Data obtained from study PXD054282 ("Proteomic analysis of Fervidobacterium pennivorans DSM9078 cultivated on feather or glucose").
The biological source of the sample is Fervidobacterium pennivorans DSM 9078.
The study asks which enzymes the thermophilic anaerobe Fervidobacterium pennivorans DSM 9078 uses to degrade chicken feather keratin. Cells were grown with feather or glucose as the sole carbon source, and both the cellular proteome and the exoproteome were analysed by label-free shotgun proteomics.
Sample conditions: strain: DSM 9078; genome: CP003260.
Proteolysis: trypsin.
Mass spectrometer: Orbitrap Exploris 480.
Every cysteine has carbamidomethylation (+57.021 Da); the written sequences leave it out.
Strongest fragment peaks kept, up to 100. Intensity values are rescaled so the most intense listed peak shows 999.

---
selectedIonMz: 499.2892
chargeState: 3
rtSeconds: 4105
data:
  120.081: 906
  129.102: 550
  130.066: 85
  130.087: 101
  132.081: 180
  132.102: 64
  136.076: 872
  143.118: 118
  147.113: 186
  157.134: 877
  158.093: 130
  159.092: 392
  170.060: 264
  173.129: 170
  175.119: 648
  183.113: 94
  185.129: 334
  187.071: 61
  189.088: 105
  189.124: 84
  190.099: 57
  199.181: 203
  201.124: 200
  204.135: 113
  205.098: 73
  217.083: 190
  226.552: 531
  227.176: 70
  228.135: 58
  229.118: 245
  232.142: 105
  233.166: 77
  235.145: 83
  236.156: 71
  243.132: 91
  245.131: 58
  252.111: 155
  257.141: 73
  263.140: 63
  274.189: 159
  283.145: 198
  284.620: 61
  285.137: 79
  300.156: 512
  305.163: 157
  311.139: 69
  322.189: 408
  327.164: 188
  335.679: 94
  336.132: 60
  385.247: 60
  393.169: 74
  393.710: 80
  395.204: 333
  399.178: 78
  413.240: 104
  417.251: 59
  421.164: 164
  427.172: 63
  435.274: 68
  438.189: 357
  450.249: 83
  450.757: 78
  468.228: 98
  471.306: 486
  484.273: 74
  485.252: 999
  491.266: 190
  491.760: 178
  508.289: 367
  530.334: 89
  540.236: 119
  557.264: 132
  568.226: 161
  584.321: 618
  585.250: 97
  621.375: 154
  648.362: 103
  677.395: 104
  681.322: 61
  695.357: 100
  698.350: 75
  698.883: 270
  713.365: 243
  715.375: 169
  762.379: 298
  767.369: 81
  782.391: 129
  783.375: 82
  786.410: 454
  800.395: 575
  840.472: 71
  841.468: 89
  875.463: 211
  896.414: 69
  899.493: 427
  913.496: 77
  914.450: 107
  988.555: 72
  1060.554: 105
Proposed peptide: AILDAIIAEDPKAR
Match confidence: firm
Elemental formula: C66H114N18O21 | Calculated mass: 1494.8406 Da | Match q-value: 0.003 | Source protein: S-adenosylmethionine synthase (metK, H9UAG0) | Protein positions: 25-38 | Protein's organism: Fervidobacterium pennivorans | Measured neutral mass: 1494.846 Da | Termini: one end was not made by the enzyme | Residues whose order the peaks leave open: A1-I2, L3-D4, E9-D10, P11-A13
Ions assigned: 157.134 is a2 | 175.119 is y1 | 300.156 is LDA internal | 471.306 is y4 | 786.410 is y7 | 899.493 is y8 | 185.129 is b2 | 715.375 is y6 | 158.093 is y1-NH3 | 413.240 is b4 | 450.249 is y8++ | 393.710 is y7++ | 698.350 is y6-NH3 | 484.273 is b5 | 236.156 is y4++ | 385.247 is a4